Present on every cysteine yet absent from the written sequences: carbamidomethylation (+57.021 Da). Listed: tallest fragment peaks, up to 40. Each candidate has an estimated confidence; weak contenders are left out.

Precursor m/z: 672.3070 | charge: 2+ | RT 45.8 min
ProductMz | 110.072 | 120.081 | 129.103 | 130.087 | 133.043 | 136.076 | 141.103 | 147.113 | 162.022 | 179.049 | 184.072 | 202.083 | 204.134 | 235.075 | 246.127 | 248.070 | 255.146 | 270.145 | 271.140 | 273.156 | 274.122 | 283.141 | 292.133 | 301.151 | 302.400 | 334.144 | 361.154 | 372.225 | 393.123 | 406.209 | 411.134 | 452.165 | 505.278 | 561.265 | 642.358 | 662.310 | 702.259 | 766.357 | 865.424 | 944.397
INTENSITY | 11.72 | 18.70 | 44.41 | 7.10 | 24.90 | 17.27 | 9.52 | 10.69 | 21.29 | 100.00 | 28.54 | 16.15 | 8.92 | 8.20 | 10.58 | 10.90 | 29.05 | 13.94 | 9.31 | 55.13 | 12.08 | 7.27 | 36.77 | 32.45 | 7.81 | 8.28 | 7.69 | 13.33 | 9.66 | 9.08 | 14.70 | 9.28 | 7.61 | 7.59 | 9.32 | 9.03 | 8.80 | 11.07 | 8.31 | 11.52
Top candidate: GSGVVK(gg)YSCLC
ID confidence: 99%
Mods: a diglycine remnant of ubiquitin on K6
Explained intensity: 59%
Bond coverage: 7 of 10
From protein: E3 ubiquitin-protein ligase TRIM32 (TRIM32, Q13049)
Position in protein: 501-511
Observed mass: 1342.599 Da
Cleavage: one end was not made by the enzyme
Assignments: 133.043 (imm C(cam)), 136.076 (imm Y), 179.049 (y1), 184.072 (b3-H2O), 202.083 (b3), 273.156 (a4), 274.122 (y2-H2O), 283.141 (b4-H2O), 292.133 (y2), 301.151 (b4), 361.154 (SCL internal), 393.123 (YSC-H2O internal), 411.134 (YSC internal), 452.165 (y3), 505.278 (VK(gg)Y internal), 642.358 (b6), 702.259 (y5), 944.397 (y6)

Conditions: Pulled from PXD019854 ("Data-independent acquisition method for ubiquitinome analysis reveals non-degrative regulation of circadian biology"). The sample analysed here came from Homo sapiens. Conditions of this sample: strain: U2OS; material: cells; treatment: MG132 (proteasome inhibitor); dose: 10 µM; time: 4 h; medium: DMEM with 10% fetal bovine serum; extract: diGly (K-ε-GG) antibody enrichment; fraction: pool P1. Enzyme used for proteolysis: trypsin. Acquisition details: instrument Q Exactive, fragmentation HCD.